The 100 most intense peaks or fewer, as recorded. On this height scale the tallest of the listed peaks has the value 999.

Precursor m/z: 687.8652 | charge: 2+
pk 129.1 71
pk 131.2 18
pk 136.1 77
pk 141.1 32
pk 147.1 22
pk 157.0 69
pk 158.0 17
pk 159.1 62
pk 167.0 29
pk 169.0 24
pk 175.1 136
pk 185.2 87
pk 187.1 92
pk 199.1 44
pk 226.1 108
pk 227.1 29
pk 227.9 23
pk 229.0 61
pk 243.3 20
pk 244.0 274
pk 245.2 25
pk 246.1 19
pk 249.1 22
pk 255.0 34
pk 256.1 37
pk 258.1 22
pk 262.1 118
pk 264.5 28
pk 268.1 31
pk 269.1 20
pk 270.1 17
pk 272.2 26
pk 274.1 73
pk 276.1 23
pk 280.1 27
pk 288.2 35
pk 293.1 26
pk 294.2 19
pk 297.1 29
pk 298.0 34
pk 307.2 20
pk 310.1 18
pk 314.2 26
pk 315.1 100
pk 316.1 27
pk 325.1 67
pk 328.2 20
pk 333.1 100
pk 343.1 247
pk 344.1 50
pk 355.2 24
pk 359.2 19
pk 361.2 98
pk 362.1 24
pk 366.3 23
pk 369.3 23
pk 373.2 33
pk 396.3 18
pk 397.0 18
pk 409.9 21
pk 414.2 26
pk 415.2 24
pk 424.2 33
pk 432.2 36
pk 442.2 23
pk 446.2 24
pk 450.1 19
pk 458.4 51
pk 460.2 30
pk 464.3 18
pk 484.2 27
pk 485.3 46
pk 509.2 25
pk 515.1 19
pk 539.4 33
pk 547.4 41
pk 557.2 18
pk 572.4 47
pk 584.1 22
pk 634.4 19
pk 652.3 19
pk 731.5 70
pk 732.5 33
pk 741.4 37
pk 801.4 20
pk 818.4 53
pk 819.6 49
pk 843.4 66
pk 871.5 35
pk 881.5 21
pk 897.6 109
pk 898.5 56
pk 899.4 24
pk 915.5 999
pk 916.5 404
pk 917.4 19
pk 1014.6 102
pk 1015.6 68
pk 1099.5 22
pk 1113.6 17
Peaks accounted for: 446.2 = y4; 547.4 = y5; 634.4 = y6; 731.5 = y7; 818.4 = y8; 915.5 = y9; 1014.6 = y10; 262.1 = b3; 361.2 = b4; 460.2 = b5; 741.4 = b8; 897.6 = y9-H2O; 244.0 = b3-H2O; 343.1 = b4-H2O; 442.2 = b5-H2O; 539.4 = b6-H2O; 147.1 = a2; 333.1 = a4; 432.2 = a5; 175.1 = b2 or y1; 362.1 = b4 13C; 732.5 = y7 13C; 916.5 = y9 13C; 1015.6 = y10 13C
Top hit: SSSVVPSPSTSLAR
Assignment confidence: 0.99
Modifications: none
Chemical formula: C57H99N17O22
Error: +0.6 ppm
Bonds covered: 8 of 13
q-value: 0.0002
Protein's organism: Rattus norvegicus
Neutral mass: 1373.716 Da

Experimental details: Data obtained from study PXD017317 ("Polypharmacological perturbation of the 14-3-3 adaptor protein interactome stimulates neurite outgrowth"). This one is from Rattus norvegicus. Enzyme used for proteolysis: trypsin. Acquired on Orbitrap Fusion. Fragment m/z values are accurate only to about 0.5.